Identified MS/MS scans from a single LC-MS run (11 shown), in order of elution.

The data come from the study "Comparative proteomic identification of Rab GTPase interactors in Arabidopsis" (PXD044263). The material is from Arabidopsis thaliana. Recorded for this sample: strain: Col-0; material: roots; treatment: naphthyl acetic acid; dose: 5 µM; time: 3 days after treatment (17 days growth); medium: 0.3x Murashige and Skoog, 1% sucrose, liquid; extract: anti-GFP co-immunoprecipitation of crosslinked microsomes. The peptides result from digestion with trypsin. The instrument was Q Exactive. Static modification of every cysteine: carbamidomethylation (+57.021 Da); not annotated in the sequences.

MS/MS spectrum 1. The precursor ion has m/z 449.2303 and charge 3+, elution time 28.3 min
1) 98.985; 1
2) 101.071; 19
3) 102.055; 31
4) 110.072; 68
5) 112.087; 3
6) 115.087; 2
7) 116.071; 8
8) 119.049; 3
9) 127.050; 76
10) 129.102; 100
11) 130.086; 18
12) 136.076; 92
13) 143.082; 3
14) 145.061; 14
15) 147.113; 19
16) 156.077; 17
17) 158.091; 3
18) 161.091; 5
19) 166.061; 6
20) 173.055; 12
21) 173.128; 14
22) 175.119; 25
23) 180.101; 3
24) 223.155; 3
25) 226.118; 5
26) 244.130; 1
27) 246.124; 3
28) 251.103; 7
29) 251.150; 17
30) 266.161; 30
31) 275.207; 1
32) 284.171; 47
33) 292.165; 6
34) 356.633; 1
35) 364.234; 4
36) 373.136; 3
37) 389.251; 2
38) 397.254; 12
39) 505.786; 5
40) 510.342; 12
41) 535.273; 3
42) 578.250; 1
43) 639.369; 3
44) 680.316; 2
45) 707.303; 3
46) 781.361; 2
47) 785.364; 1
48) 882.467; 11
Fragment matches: 147.113 is y1, 284.171 is y2, 397.254 is y3, 510.342 is y4, 882.467 is y7, 505.786 is y8++, 173.055 is b2, 578.250 is b5, 707.303 is b6, 129.102 is y1-H2O, 130.086 is y1-NH3, 266.161 is y2-H2O, 145.061 is a2, 223.155 is internal IH-CO, 251.150 is internal IH, 292.165 is internal YK, 364.234 is internal LIH, 373.136 is internal NEE, 102.055 is imm E, 110.072 is imm H, 136.076 is imm Y
Suggested sequence: GDYKNEELIHK
Assignment confidence: 99%

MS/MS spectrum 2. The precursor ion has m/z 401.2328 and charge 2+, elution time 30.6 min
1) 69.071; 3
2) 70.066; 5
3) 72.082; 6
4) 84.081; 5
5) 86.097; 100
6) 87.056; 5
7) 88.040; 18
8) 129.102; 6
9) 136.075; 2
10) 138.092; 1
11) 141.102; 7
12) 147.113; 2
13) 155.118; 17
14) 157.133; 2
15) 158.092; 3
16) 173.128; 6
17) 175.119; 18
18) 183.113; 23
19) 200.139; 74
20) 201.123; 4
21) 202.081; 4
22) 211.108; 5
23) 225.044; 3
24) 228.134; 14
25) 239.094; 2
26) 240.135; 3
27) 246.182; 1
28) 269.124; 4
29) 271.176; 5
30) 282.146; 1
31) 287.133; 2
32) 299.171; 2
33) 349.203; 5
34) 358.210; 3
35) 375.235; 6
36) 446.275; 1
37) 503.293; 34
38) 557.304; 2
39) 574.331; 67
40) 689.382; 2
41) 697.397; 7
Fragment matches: 175.119 is y1, 375.235 is y3, 446.275 is y4, 503.293 is y5, 574.331 is y6, 228.134 is b2, 299.171 is b3, 158.092 is y1-NH3, 358.210 is y3-NH3, 557.304 is y6-NH3, 211.108 is b2-NH3, 282.146 is b3-NH3, 87.056 is a1, 200.139 is a2, 271.176 is a3, 173.128 is internal SI-CO, 183.113 is internal SI-H2O, 201.123 is internal SI, 287.133 is internal AGAS, 86.097 is imm L/I
Suggested sequence: NLAGASIR
Assignment confidence: 99%

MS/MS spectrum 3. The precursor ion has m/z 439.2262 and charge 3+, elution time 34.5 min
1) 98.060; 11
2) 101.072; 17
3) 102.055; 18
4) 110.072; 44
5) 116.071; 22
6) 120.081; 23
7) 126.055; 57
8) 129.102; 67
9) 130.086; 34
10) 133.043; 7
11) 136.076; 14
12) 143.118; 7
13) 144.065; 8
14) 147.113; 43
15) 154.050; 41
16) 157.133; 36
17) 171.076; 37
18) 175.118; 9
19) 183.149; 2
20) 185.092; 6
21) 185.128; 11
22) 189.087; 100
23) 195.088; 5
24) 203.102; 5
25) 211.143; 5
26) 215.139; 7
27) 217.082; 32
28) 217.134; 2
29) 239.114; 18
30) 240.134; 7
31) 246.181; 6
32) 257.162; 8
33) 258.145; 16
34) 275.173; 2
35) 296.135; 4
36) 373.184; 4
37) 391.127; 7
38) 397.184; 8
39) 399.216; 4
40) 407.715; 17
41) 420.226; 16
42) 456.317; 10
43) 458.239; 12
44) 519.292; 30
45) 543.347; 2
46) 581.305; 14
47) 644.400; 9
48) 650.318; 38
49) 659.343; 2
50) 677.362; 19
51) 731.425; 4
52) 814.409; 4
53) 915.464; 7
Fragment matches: 147.113 is y1, 275.173 is y2, 519.292 is y4, 677.362 is y6, 407.715 is y7++, 915.464 is y8, 458.239 is y8++, 217.082 is b2, 129.102 is y1-H2O, 130.086 is y1-NH3, 257.162 is y2-H2O, 258.145 is y2-NH3, 189.087 is a2, 157.133 is internal AI-CO, 185.128 is internal AI, 195.088 is internal HG, 215.139 is internal IT, 239.114 is internal TH, 296.135 is internal THG, 373.184 is internal PFQ, 397.184 is internal THGT, 101.072 is imm Q, 102.055 is imm E, 110.072 is imm H, 120.081 is imm F
Suggested sequence: SEAITHGTPFQK
Assignment confidence: 99%

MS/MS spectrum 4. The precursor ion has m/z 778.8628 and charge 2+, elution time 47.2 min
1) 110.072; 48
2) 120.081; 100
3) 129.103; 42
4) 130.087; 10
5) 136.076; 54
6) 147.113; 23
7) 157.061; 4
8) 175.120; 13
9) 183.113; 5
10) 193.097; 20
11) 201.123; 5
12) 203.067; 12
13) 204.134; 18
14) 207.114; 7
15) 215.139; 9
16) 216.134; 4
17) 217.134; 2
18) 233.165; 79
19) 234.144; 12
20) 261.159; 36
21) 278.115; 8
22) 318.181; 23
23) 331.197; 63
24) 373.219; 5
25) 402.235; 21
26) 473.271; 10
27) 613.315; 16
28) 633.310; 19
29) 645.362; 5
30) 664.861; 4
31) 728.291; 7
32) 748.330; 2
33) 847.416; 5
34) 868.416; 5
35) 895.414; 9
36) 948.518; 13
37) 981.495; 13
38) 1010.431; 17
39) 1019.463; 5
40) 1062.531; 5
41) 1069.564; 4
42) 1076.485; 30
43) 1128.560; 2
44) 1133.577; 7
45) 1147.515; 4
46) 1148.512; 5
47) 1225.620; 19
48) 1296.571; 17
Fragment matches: 147.113 is y1, 234.144 is y2, 331.197 is y3, 402.235 is y4, 473.271 is y5, 645.362 is y7, 847.416 is y9, 1019.463 is y11, 1076.485 is y12, 1296.571 is y14, 261.159 is b2, 318.181 is b3, 129.103 is y1-H2O, 130.087 is y1-NH3, 216.134 is y2-H2O, 233.165 is a2, 203.067 is internal DS, 278.115 is internal GYG, 120.081 is imm F, 136.076 is imm Y
Suggested sequence: FLGYGGDSDATAAPSK
Assignment confidence: 99%

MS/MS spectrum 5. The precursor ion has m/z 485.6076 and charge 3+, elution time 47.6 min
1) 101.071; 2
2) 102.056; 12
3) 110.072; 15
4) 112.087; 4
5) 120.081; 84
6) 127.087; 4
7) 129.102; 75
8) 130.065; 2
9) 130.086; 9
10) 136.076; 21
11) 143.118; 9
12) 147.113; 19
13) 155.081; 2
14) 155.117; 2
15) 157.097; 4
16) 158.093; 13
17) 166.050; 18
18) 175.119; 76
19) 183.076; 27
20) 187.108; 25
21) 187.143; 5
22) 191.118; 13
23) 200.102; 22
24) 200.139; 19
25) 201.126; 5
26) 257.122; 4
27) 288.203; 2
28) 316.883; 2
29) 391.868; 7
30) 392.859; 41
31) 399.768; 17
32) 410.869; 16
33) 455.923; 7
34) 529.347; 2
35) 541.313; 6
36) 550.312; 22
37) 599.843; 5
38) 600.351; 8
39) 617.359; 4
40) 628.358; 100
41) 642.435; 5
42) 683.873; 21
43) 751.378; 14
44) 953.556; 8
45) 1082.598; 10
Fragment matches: 175.119 is y1, 288.203 is y2, 529.347 is y4, 642.435 is y5, 399.768 is y6++, 550.312 is y9++, 599.843 is y10++, 628.358 is y11++, 200.102 is b2, 257.122 is b3, 158.093 is y1-NH3, 953.556 is y8-NH3, 1082.598 is y9-NH3, 541.313 is y9-H2O++, 683.873 is y12-NH3++, 183.076 is b2-NH3, 129.102 is internal GV-CO, 157.097 is internal GV, 101.071 is imm Q, 102.056 is imm E, 112.087 is imm R-NH3
Suggested sequence: AQGVEGDRLQLLR
Assignment confidence: 99%

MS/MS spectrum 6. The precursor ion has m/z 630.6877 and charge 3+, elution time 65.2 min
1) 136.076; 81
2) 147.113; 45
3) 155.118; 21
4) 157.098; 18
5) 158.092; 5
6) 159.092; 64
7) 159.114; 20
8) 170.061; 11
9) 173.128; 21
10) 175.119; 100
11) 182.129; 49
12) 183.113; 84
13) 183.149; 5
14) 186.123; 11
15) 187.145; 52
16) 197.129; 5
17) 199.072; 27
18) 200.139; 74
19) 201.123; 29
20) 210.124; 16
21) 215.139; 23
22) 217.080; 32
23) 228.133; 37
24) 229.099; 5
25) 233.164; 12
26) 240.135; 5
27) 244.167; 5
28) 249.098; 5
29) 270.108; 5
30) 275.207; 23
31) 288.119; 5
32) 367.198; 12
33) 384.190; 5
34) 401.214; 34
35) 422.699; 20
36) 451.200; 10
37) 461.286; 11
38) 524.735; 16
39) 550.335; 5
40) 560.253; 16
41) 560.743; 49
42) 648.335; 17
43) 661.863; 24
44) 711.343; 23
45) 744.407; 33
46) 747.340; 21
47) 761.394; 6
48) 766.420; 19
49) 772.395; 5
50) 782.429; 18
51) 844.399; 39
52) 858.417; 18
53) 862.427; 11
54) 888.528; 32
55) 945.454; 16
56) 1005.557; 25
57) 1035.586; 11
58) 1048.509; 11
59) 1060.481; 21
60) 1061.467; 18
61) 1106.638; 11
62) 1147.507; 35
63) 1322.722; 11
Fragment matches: 147.113 is y1, 275.207 is y2, 461.286 is y3, 888.528 is y7, 1035.586 is y8, 1106.638 is y9, 1322.722 is y11, 661.863 is y11++, 782.429 is y14++, 228.133 is b2, 210.124 is b2-H2O, 367.198 is b4-NH3, 550.335 is b6-H2O, 766.420 is b8-H2O, 200.139 is a2, 270.108 is internal TDA-H2O, 288.119 is internal TDA, 159.092 is imm W
Suggested sequence: QVVGAITDAFGKEIWKK
Assignment confidence: 99%

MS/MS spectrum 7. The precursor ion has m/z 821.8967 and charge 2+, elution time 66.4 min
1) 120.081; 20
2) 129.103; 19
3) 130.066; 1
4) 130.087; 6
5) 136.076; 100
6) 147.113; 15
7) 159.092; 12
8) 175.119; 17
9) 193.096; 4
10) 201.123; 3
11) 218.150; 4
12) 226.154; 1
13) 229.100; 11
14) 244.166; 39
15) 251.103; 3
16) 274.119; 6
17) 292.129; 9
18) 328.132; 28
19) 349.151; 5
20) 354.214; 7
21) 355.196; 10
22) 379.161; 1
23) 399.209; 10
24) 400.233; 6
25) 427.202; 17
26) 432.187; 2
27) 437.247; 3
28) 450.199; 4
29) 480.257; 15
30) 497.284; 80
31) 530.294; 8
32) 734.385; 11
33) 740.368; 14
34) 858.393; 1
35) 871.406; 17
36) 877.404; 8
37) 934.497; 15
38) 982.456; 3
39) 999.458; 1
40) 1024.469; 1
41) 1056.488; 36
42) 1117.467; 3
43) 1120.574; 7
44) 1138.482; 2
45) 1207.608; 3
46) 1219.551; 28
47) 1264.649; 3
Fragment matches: 147.113 is y1, 244.166 is y2, 530.294 is y5, 734.385 is y7, 934.497 is y9, 1120.574 is y10, 1207.608 is y11, 1264.649 is y12, 292.129 is b3, 379.161 is b4, 129.103 is y1-H2O, 130.087 is y1-NH3, 226.154 is y2-H2O, 354.214 is y3-H2O, 355.196 is y3-NH3, 274.119 is b3-H2O, 201.123 is internal LS, 251.103 is internal YS, 120.081 is imm F, 136.076 is imm Y, 159.092 is imm W
Suggested sequence: AGYSGSWLSGFSAQPK
Assignment confidence: 99%

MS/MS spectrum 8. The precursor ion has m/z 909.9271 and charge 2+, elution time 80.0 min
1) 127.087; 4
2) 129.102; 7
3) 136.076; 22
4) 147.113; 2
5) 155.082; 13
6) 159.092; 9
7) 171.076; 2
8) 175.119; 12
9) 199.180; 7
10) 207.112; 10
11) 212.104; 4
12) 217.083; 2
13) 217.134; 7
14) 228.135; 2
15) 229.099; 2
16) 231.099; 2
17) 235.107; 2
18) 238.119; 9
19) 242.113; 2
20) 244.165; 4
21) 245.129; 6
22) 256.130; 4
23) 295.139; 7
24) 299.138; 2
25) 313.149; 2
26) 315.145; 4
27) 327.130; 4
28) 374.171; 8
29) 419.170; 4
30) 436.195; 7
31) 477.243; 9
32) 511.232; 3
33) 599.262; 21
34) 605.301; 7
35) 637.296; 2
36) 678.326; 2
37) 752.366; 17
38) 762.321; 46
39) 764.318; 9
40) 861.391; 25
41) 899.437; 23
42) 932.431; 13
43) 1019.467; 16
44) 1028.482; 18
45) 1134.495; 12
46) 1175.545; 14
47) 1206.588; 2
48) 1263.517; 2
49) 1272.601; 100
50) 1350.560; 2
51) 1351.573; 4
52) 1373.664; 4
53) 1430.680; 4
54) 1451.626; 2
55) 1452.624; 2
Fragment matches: 175.119 is y1, 477.243 is y4, 605.301 is y5, 752.366 is y6, 899.437 is y7, 1028.482 is y8, 1175.545 is y9, 1272.601 is y10, 1430.680 is y12, 235.107 is b2, 678.326 is y11-H2O++, 207.112 is a2, 127.087 is internal GP-CO, 155.082 is internal GP, 212.104 is internal GPG, 217.134 is internal PF-CO, 238.119 is internal PGT-H2O, 245.129 is internal PF, 256.130 is internal PGT, 313.149 is internal GPGT, 374.171 is internal PFE
Suggested sequence: SFGPGTPFEFFQSQSR
Assignment confidence: 99%

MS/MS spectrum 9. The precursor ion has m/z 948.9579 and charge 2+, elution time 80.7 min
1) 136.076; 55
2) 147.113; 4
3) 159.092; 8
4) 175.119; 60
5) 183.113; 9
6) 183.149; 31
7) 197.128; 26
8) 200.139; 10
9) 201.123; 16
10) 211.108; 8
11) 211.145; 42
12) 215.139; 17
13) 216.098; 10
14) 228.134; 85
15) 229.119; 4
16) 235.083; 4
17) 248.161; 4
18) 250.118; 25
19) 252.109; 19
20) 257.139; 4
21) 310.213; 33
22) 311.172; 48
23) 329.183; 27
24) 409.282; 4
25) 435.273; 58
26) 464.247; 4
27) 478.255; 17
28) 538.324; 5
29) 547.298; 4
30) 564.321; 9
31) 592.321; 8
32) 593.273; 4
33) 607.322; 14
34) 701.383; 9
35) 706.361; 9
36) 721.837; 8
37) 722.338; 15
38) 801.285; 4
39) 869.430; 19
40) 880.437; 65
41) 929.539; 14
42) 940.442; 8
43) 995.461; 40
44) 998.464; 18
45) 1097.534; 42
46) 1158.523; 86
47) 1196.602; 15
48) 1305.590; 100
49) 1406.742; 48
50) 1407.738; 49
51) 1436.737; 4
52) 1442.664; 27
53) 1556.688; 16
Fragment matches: 175.119 is y1, 435.273 is y3, 607.322 is y5, 880.437 is y7, 995.461 is y8, 1158.523 is y9, 1305.590 is y10, 1442.664 is y11, 721.837 is y11++, 1556.688 is y12, 228.134 is b2, 592.321 is b5, 211.108 is b2-NH3, 200.139 is a2, 940.442 is parent-NH3++, 252.109 is internal NH, 136.076 is imm Y
Suggested sequence: ININHFYDCLGDFIR
Assignment confidence: 99%
Probably co-isolated: LTNYPLVVEYLDTETK/2 at m/z 949.50, with 147.113 is y1, 215.139 is b2, 248.161 is y2, 329.183 is b3, 478.255 is y4, 706.361 is y6, 869.430 is y7, 998.464 is y8, 1097.534 is y9, 1196.602 is y10, 1406.742 is y12

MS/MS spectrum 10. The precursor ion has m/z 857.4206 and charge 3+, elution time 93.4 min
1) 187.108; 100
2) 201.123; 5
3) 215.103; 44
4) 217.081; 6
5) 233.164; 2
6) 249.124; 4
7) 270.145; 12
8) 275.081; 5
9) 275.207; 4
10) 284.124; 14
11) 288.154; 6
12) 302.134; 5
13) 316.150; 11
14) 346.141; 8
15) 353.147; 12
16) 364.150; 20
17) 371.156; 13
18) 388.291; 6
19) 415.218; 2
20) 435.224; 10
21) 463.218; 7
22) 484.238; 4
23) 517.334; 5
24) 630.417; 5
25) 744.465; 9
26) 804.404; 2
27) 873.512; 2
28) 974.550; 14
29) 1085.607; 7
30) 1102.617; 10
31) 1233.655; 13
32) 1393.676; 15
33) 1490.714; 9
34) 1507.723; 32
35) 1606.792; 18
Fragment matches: 275.207 is y2, 388.291 is y3, 517.334 is y4, 630.417 is y5, 744.465 is y6, 873.512 is y7, 974.550 is y8, 1102.617 is y9, 1233.655 is y10, 1393.676 is y11, 1507.723 is y12, 1606.792 is y13, 215.103 is b2, 302.134 is b3, 284.124 is b3-H2O, 371.156 is b4-H2O, 484.238 is b5-H2O, 187.108 is a2, 201.123 is internal SL, 217.081 is internal TD, 249.124 is internal FT, 270.145 is internal SSL-H2O, 275.081 is internal NC, 288.154 is internal SSL, 316.150 is internal TDV, 346.141 is internal FTD-H2O, 364.150 is internal FTD, 415.218 is internal TDVV, 435.224 is internal SSLF, 463.218 is internal FTDV
Suggested sequence: DVSSLFTDVVNCMQTENLELKK
Assignment confidence: 99%

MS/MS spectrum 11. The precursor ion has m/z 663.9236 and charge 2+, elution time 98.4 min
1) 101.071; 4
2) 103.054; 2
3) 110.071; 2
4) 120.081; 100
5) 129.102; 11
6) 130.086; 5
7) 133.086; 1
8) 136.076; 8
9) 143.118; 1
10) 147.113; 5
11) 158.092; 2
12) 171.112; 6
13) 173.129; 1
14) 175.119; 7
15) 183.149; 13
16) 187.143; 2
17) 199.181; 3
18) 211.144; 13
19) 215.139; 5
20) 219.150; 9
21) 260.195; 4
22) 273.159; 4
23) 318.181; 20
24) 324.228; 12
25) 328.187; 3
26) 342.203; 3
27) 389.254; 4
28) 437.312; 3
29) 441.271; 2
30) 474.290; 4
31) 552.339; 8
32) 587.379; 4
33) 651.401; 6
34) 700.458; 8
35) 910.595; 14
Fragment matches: 147.113 is y1, 260.195 is y2, 474.290 is y4, 587.379 is y5, 700.458 is y6, 910.595 is y8, 171.112 is b2, 318.181 is b3, 129.102 is y1-H2O, 130.086 is y1-NH3, 143.118 is a2, 183.149 is internal PI-CO, 211.144 is internal PI, 324.228 is internal PIL, 328.187 is internal IDV, 342.203 is internal LID, 437.312 is internal PILI, 441.271 is internal LIDV, 552.339 is internal PILID, 651.401 is internal PILIDV, 120.081 is imm F
Suggested sequence: LGFVPILIDVLK
Assignment confidence: 99%